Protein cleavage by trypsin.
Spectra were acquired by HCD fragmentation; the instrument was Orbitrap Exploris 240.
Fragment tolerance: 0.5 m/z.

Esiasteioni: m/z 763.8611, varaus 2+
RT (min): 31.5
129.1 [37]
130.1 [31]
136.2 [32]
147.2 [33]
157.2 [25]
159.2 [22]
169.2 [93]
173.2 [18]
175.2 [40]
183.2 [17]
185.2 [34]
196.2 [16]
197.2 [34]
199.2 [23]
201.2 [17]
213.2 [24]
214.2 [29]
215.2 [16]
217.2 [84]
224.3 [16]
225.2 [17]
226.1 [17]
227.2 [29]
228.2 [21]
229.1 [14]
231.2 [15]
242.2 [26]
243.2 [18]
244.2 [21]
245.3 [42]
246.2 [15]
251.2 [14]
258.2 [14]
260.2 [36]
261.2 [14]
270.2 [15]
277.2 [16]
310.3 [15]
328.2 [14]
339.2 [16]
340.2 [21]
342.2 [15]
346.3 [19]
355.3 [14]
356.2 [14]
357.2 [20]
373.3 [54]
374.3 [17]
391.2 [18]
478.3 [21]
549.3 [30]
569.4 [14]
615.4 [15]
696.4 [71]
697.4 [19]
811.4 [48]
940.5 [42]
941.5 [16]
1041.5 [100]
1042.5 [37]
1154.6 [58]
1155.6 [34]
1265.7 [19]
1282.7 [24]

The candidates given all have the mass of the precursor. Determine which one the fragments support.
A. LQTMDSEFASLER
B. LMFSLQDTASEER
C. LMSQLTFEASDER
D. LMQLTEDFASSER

Candidate D, LMQLTEDFASSER. Per candidate, the matched b and y ions number 2 for A, 4 for B, 3 for C and 12 for D.

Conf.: confident, 99%
Assignments: y1-H2O 157.2 | y1 175.2 | a2 217.2 | b2-H2O 227.2 | b2 245.3 | b3-H2O 355.3 | b3-NH3 356.2 | b3 373.3 | y3 391.2 | y4 478.3 | y5 549.3 | b5-H2O 569.4 | y6 696.4 | y6 13C 697.4 | y7 811.4 | y8 940.5 | y8 13C 941.5 | y9 1041.5 | y9 13C 1042.5 | y10 1154.6 | y10 13C 1155.6 | y11 1282.7